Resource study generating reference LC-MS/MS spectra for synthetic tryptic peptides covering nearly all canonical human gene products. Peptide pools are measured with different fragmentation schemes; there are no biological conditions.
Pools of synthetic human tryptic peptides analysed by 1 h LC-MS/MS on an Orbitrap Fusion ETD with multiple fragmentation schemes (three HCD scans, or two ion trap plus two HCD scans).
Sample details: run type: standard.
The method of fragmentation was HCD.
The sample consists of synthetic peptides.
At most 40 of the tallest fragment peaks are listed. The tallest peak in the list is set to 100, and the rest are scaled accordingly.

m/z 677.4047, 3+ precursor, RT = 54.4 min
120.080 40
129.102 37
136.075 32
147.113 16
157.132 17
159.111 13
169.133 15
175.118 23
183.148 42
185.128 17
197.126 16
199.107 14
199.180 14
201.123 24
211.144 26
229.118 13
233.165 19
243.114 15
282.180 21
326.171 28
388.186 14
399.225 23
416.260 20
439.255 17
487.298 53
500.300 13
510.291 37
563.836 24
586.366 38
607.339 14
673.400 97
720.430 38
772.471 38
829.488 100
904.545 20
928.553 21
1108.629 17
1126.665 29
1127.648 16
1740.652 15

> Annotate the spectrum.
157.132 = a2 | 169.133 = PV-CO internal | 175.118 = y1 | 183.148 = PI-CO internal | 185.128 = b2 | 197.126 = PV internal | 199.107 = PT internal | 201.123 = TV internal | 211.144 = PI internal | 229.118 = VE internal | 282.180 = b3 | 326.171 = PVE internal | 416.260 = y3 | 439.255 = IPVE internal | 487.298 = y4 | 510.291 = PVELA internal | 563.836 = y11^2 | 586.366 = y5 | 673.400 = y6 | 720.430 = b7 | 772.471 = y7 | 829.488 = y8 | 904.545 = b9 | 928.553 = y9 | 1126.665 = y11

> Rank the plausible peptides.
LAPIPVELAPTVGVSVALQR
Assignment confidence: 0.99
Other possibilities: -